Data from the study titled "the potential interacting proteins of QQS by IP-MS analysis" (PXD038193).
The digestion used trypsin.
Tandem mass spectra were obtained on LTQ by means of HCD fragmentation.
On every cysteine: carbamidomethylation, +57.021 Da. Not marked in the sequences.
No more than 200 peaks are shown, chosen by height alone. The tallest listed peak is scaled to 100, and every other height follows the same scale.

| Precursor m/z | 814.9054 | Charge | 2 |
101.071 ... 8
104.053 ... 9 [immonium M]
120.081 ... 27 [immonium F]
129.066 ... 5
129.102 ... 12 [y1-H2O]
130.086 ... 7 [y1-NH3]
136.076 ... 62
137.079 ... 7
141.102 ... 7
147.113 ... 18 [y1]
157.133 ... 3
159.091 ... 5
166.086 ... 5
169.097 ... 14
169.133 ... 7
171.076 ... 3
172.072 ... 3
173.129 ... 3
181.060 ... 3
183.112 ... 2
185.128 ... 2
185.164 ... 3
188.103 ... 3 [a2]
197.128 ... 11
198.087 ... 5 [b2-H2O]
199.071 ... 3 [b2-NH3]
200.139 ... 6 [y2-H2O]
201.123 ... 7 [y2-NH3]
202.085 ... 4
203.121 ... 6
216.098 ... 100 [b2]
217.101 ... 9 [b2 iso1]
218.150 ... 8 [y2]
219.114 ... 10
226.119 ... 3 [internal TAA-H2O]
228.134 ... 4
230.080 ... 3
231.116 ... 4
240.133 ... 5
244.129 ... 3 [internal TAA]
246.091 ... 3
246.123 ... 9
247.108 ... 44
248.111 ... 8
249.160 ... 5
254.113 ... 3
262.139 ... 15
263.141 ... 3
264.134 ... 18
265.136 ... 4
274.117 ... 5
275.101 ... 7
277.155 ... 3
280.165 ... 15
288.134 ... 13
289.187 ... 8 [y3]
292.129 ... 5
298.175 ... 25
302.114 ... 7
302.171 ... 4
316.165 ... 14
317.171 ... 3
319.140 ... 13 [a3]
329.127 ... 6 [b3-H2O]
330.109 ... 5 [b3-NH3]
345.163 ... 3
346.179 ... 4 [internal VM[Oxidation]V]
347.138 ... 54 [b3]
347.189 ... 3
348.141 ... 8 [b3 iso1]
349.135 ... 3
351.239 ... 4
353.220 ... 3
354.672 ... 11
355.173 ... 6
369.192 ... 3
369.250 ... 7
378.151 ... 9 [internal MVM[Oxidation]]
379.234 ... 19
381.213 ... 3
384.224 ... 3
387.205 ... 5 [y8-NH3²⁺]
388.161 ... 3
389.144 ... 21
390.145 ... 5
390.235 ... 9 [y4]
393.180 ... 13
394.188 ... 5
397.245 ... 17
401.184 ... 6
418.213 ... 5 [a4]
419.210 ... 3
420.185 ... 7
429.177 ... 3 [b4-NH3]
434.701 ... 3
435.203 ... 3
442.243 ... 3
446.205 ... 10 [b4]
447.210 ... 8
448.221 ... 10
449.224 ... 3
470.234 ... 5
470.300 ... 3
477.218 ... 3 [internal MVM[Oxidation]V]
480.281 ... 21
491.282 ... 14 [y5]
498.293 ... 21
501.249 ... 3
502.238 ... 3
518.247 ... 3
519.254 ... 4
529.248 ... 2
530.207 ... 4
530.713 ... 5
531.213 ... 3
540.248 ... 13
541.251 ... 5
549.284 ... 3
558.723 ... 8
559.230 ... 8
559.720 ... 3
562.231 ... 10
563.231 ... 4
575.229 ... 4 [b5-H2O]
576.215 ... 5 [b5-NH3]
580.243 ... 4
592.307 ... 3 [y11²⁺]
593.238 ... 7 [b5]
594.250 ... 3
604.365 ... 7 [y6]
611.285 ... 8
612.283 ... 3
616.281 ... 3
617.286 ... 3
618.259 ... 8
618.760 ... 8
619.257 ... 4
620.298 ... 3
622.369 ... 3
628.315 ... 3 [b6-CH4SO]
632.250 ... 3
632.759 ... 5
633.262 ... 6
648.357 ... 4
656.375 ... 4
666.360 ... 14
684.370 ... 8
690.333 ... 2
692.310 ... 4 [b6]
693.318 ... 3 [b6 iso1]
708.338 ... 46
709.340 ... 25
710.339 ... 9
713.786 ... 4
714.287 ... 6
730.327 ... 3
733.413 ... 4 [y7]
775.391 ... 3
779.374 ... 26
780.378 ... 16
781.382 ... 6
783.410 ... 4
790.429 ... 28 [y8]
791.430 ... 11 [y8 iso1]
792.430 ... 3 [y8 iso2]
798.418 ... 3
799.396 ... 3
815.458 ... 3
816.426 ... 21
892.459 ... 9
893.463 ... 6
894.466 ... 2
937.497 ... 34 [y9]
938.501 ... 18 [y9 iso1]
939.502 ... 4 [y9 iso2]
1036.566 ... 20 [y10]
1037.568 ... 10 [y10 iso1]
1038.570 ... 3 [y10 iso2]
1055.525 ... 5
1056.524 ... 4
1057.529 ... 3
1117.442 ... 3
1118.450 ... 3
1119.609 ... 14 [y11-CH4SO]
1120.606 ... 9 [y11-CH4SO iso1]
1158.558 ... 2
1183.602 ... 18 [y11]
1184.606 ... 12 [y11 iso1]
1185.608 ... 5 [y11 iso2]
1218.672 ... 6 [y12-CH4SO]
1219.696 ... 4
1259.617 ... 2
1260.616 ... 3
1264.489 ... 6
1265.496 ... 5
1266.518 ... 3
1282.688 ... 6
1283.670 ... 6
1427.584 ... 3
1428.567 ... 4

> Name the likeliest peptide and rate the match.
* TNMVM[Oxidation]VFGEITTAAK [confident]